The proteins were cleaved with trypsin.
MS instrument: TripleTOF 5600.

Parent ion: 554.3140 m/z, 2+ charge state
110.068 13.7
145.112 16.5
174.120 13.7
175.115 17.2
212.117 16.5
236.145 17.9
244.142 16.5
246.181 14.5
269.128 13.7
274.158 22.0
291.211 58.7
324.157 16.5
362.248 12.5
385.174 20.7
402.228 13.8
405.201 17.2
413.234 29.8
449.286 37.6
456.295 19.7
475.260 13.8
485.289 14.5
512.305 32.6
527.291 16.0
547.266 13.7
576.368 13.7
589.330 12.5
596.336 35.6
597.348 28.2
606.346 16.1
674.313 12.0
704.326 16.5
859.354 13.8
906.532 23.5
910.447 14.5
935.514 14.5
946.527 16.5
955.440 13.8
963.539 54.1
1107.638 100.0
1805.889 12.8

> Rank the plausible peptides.
(itraq4)-GPNVFSAK(itraq4)
Certainty: 99%
Also possible: none

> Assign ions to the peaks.
whole tag = 145.112, y1 = 291.211, y2 = 362.248, b3 = 413.234, y3 = 449.286, b4 = 512.305, y7 = 906.532

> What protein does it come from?
Dehydrogenase (DN052_14590, A0A2W1K125), residues 58 to 65.

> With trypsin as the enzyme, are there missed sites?
No missed cleavages.